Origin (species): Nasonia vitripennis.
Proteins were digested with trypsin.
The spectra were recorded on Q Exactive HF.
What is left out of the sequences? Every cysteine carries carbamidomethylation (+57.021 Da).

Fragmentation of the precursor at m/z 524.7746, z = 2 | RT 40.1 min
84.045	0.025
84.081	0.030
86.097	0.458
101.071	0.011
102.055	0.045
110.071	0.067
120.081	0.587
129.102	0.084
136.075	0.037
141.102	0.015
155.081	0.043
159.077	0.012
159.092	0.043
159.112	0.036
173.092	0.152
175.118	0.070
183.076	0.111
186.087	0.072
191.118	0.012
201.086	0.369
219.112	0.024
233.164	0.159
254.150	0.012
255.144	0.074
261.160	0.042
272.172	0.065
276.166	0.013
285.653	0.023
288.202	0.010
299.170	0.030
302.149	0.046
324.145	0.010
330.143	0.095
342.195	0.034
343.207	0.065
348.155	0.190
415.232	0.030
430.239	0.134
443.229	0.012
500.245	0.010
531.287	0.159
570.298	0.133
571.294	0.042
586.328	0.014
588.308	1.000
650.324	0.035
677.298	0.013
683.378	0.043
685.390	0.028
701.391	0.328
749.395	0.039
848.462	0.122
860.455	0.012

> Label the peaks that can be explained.
mz,ion
588.308,y6
120.081,imm(F)
86.097,imm(L/I)
201.086,b2
701.391,y7
348.155,b3
531.287,y5
233.164,FL-CO internal
173.092,a2
430.239,y4
570.298,y6-H2O
848.462,y8
183.076,b2-H2O
330.143,b3-H2O
255.144,y2-NH3
175.118,y1
343.207,y3
272.172,y2
102.055,a1
683.378,y7-H2O
261.160,FL internal
342.195,y7-H2O++
84.045,imm(E-H2O)
219.112,AF internal
285.653,y6-H2O++
191.118,AF-CO internal
159.077,GT internal
443.229,b4-H2O
500.245,b5-H2O

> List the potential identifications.
EAFLGTSAPR (prob. 99%)

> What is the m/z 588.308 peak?
The peak at m/z 588.308 is y6: the last 6 residues (GTSAPR), charge 1+.

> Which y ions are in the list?
y1, y2, y3, y4, y5, y6, y7 and y8.

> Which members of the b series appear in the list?
b2 and b3.

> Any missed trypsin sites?
No.